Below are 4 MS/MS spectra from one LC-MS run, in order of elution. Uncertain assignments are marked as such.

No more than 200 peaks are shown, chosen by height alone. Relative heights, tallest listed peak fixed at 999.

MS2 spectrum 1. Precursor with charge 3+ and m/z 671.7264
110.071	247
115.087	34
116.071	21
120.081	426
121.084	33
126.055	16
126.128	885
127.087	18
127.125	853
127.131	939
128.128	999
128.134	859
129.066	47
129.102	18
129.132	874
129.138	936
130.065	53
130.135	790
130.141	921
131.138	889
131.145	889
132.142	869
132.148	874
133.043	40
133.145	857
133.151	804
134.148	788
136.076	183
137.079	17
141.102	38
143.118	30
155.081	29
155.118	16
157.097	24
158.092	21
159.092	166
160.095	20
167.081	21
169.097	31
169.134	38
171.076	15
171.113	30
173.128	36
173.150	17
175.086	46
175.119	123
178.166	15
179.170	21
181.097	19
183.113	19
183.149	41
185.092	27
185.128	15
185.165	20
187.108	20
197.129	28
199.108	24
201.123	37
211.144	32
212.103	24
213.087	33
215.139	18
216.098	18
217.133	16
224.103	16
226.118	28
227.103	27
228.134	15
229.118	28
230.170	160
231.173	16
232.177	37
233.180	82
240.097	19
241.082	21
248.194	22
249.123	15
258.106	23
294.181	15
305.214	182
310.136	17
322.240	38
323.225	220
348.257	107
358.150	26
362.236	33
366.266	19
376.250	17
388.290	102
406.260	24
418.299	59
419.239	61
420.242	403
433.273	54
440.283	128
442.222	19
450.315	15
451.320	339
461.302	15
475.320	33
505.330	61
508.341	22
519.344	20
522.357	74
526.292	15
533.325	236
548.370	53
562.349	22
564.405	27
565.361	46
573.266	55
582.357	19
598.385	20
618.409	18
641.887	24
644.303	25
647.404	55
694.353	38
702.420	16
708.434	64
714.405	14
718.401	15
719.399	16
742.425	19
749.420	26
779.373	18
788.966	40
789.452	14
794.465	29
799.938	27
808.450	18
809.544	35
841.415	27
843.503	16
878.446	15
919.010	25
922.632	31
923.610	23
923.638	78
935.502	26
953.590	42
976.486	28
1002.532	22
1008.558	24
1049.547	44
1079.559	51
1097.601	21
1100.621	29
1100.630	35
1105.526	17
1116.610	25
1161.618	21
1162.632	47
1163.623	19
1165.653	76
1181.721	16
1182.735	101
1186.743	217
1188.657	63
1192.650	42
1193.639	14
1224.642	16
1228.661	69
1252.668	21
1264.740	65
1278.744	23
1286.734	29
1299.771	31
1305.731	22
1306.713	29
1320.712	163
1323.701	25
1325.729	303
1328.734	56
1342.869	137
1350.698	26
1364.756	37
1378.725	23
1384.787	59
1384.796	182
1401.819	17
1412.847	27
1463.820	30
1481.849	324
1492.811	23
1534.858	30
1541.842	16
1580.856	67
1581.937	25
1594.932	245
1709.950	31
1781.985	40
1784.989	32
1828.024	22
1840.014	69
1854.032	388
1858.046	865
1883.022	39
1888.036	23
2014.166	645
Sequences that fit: unassigned

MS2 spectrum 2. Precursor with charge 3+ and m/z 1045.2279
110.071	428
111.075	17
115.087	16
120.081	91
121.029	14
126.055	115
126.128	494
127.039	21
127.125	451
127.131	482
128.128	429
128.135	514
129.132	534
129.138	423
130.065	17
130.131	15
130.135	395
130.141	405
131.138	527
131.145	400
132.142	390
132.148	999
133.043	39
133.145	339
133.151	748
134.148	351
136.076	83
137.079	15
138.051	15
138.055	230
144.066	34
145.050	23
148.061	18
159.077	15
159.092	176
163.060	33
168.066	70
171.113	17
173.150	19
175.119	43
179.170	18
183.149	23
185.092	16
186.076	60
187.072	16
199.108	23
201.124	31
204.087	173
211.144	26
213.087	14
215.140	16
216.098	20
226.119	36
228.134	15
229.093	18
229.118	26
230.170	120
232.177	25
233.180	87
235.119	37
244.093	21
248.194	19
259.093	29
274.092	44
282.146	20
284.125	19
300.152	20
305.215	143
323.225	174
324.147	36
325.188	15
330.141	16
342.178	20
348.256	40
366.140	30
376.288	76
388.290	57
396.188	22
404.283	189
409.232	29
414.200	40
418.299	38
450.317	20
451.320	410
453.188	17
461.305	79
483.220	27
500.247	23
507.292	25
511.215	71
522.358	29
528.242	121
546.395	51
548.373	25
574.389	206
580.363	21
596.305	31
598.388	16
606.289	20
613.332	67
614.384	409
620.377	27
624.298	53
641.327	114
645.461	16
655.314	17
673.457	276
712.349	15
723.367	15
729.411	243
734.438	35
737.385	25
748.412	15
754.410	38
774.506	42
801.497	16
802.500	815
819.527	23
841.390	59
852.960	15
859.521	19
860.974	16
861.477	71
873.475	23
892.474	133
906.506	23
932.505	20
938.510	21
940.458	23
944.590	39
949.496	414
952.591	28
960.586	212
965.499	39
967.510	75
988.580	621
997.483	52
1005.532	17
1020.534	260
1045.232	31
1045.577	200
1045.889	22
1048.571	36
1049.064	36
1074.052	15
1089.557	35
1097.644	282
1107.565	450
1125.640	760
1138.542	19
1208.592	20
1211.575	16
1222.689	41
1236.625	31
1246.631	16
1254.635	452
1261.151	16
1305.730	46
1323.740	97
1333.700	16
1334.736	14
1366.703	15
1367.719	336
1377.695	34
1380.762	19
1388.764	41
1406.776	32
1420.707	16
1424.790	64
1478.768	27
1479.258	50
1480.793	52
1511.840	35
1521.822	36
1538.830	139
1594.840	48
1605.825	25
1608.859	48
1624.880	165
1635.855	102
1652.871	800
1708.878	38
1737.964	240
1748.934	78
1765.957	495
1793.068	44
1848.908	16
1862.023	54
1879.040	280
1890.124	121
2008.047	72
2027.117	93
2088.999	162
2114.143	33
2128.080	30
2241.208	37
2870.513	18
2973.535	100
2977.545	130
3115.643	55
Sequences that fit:
- [TMTpro]-VGLVEWHPTTNNILFSAGYDYK[TMTpro] isolated at M+1, 0.99
Identified fragments: imm H = 110.071, imm H iso1 = 111.075, imm F = 120.081, tag reporter = 126.128, tag reporter = 127.125, tag reporter = 127.131, tag reporter = 128.128, tag reporter = 128.135, tag reporter = 129.132, tag reporter = 129.138, tag reporter = 130.131, tag reporter = 130.135, tag reporter = 130.141, tag reporter = 131.138, tag reporter = 131.145, tag reporter = 132.142, tag reporter = 132.148, tag reporter = 133.145, tag reporter = 133.151, tag reporter = 134.148, imm Y = 136.076, imm Y iso1 = 137.079, int(SA) = 159.077, imm W = 159.092, int(GL) = 171.113, int(PT) = 199.108, int(VE-CO) = 201.124, int(TN) = 216.098, int(NI) = 228.134, int(NN) = 229.093, int(VE) = 229.118, int(HP) = 235.119, intact tag = 305.215, int(WH) = 324.147, int(TNN) = 330.141, int(NNI) = 342.178, a1 = 376.288, b1 = 404.283, int(PTTN) = 414.200, y1 = 451.320, int(EWH) = 453.188, b2 = 461.305, int(PTTNN) = 528.242, a3 = 546.395, b3 = 574.389, y2 = 614.384, int(PTTNNI) = 641.327, a4 = 645.461, b4 = 673.457, y3 = 729.411, a5 = 774.506, b5 = 802.500, y4 = 892.474, y5 = 949.496, a6 = 960.586, b6 = 988.580, y6 = 1020.534, b16-NH3(2+) = 1048.571, b16-NH3(2+) iso1 = 1049.064, y7-H2O = 1089.557, a7 = 1097.644, y7 = 1107.565, b7 = 1125.640, b8 = 1222.689, y8-H2O = 1236.625, y8 = 1254.635, b9-H2O = 1305.730, b9 = 1323.740, y9 = 1367.719, b10-H2O = 1406.776, b10 = 1424.790, y10 = 1480.793, b11 = 1538.830, y11 = 1594.840, a12 = 1624.880, b12-NH3 = 1635.855, b12 = 1652.871, y12 = 1708.878, a13 = 1737.964, b13-NH3 = 1748.934, b13 = 1765.957, b14-NH3 = 1862.023, b14 = 1879.040, y15 = 2008.047, y16-NH3 = 2128.080, b18 = 2241.208

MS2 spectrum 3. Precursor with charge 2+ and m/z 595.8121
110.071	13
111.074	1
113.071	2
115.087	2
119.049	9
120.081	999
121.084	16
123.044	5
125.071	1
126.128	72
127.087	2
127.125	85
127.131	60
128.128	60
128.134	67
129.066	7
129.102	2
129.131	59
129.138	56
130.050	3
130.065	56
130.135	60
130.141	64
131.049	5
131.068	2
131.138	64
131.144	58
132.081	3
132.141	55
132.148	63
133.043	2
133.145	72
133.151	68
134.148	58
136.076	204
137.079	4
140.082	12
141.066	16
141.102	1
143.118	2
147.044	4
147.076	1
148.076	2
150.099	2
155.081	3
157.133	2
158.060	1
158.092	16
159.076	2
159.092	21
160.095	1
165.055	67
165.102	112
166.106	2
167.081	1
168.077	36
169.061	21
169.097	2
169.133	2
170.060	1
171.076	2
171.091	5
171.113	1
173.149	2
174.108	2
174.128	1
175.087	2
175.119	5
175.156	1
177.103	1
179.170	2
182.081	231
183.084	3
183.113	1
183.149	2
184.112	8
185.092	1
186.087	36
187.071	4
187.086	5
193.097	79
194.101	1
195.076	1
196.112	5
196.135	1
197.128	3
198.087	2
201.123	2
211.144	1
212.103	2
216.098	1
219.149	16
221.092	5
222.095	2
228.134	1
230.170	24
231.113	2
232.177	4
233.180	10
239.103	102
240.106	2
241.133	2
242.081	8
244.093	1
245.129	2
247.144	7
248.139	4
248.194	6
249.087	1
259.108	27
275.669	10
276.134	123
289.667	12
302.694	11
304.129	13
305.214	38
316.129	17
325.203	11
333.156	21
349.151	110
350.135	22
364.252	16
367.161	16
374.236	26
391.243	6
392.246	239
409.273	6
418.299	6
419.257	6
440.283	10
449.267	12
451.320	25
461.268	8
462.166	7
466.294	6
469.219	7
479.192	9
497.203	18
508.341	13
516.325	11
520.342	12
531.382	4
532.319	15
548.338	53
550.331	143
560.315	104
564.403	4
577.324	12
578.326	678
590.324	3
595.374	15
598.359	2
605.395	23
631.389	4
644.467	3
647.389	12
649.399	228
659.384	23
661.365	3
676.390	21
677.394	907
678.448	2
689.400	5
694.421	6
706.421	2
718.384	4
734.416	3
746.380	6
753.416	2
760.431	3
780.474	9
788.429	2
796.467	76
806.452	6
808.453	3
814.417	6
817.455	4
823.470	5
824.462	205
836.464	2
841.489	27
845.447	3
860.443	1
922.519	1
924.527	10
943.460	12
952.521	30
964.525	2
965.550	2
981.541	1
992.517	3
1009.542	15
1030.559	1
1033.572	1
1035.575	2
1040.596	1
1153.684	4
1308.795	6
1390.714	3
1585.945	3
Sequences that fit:
- [TMTpro]-SWVFQGY, 0.99
Identified fragments: imm F = 120.081, imm F iso1 = 121.084, tag reporter = 126.128, tag reporter = 127.125, tag reporter = 127.131, tag reporter = 128.128, tag reporter = 128.134, tag reporter = 129.131, tag reporter = 129.138, tag reporter = 130.135, tag reporter = 130.141, tag reporter = 131.138, tag reporter = 131.144, tag reporter = 132.141, tag reporter = 132.148, tag reporter = 133.145, tag reporter = 133.151, tag reporter = 134.148, imm Y = 136.076, imm Y iso1 = 137.079, int(QG-CO) = 158.092, imm W = 159.092, imm W iso1 = 160.095, y1 = 182.081, y1 iso1 = 183.084, int(QG) = 186.087, int(VF-CO) = 219.149, y2-H2O = 221.092, y2 = 239.103, y2 iso1 = 240.106, int(VF) = 247.144, int(FQ-CO) = 248.139, int(FQ) = 276.134, intact tag = 305.214, int(FQG) = 333.156, y3-H2O = 349.151, y3-NH3 = 350.135, a1 = 364.252, y3 = 367.161, b1 = 392.246, y4-NH3 = 497.203, a2 = 550.331, b2-H2O = 560.315, b2 = 578.326, a3 = 649.399, b3-H2O = 659.384, b3 = 677.394, a4 = 796.467, b4-H2O = 806.452, b4 = 824.462, a5 = 924.527, b5 = 952.521, a6 = 981.541, b6-NH3 = 992.517, b6 = 1009.542

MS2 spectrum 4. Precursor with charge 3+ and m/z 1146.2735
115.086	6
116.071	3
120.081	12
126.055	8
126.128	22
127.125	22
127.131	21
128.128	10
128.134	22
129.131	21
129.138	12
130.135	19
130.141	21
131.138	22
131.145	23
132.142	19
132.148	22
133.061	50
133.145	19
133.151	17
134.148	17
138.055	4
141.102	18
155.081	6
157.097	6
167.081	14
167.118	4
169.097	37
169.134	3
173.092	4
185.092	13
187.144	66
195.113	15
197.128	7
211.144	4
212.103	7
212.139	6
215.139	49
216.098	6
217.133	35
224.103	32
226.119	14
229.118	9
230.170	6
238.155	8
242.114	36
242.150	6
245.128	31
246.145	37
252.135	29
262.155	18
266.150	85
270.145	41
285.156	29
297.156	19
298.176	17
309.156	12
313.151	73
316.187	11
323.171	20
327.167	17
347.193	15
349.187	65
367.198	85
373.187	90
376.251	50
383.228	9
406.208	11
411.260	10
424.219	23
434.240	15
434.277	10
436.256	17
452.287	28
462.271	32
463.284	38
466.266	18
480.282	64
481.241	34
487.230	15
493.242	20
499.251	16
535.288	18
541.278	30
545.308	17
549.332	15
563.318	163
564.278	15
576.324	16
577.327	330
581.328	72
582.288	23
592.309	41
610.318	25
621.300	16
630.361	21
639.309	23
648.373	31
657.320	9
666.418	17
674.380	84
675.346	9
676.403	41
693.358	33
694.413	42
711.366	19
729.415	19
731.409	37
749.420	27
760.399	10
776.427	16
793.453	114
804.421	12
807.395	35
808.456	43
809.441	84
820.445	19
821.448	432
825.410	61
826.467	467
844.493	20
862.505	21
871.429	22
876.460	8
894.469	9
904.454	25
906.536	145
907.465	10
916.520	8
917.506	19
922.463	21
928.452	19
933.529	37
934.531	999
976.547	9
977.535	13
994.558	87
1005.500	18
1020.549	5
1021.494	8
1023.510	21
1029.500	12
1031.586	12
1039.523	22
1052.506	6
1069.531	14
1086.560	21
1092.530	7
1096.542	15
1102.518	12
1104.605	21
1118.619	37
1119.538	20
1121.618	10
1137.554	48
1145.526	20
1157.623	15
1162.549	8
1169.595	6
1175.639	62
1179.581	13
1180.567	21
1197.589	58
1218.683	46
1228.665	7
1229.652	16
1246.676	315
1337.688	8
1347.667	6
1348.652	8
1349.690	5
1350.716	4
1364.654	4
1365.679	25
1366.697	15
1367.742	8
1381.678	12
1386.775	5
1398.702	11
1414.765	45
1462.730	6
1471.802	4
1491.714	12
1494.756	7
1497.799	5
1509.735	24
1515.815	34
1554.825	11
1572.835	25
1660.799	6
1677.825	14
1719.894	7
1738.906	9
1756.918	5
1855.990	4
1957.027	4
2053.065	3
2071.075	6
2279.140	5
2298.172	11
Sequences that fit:
- [TMTpro]-ASNPFLPSGAPATGPSVTNPFQPAPPATLTLN, 0.99
Identified fragments: imm F = 120.081, tag reporter = 126.128, tag reporter = 127.125, tag reporter = 127.131, tag reporter = 128.128, tag reporter = 128.134, tag reporter = 129.131, tag reporter = 129.138, tag reporter = 130.135, tag reporter = 130.141, tag reporter = 131.138, tag reporter = 131.145, tag reporter = 132.142, tag reporter = 132.148, tag reporter = 133.145, tag reporter = 133.151, tag reporter = 134.148, int(AP-CO) = 141.102, int(GP) = 155.081, int(PS-CO) = 157.097, int(PS-H2O) = 167.081, int(PP-CO) = 167.118, int(AP) = 169.097, int(AT) = 173.092, int(PS) = 185.092, int(TL-CO) = 187.144, int(PP) = 195.113, int(TL-H2O) = 197.128, int(LP) = 211.144, int(NP) = 212.103, int(TL) = 215.139, int(TN) = 216.098, int(PF-CO) = 217.133, int(PSG-H2O) = 224.103, int(QP) = 226.119, y2-NH3 = 229.118, int(PSG) = 242.114, int(PF) = 245.128, y2 = 246.145, int(PAT-H2O) = 252.135, int(PAP) = 266.150, int(PAT) = 270.145, int(QPA) = 297.156, int(LPS) = 298.176, int(TNP) = 313.151, int(TLT) = 316.187, int(PATG) = 327.167, y3 = 347.193, int(PPAT) = 367.198, int(PFQ) = 373.187, b1 = 376.251, int(PATL) = 383.228, int(PATGP) = 424.219, int(PAPPA) = 434.240, b2 = 463.284, int(PPATL) = 480.282, int(PSGAPA) = 481.241, int(NPFQ) = 487.230, int(PSVTN) = 499.251, int(PAPPAT) = 535.288, int(PFQPA) = 541.278, a3 = 549.332, b3 = 577.327, int(PPATLT) = 581.328, b4 = 674.380, y7 = 729.415, a5 = 793.453, b5-NH3 = 804.421, y8-H2O = 808.456, y8-NH3 = 809.441, b5 = 821.448, y8 = 826.467, a6 = 906.536, b6-H2O = 916.520, b6-NH3 = 917.506, b6 = 934.531, y10-H2O = 976.547, y10-NH3 = 977.535, y10 = 994.558, b7 = 1031.586, y11-H2O = 1104.605, b8 = 1118.619, b9-H2O = 1157.623, b9 = 1175.639, a10 = 1218.683, b10-H2O = 1228.665, b10-NH3 = 1229.652, b10 = 1246.676, a12 = 1386.775, b12 = 1414.765, b13-H2O = 1497.799, b13 = 1515.815, b14-H2O = 1554.825, b14 = 1572.835, b16-H2O = 1738.906, b16 = 1756.918, b17 = 1855.990, b18 = 1957.027, b19-H2O = 2053.065, b19 = 2071.075, b21-NH3 = 2298.172

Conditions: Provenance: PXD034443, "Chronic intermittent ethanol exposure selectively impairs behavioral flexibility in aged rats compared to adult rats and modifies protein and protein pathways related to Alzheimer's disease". This one is from Rattus norvegicus. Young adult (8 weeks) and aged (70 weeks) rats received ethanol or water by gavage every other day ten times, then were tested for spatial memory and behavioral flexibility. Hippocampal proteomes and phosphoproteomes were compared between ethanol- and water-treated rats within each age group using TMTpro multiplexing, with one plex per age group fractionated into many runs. Experimental condition: material: hippocampus; time: young adult (8 weeks old at start); tmt mix: ethanol gavage and water gavage rats; fraction: 13. Protease: trypsin. The spectra were recorded on Q Exactive HF.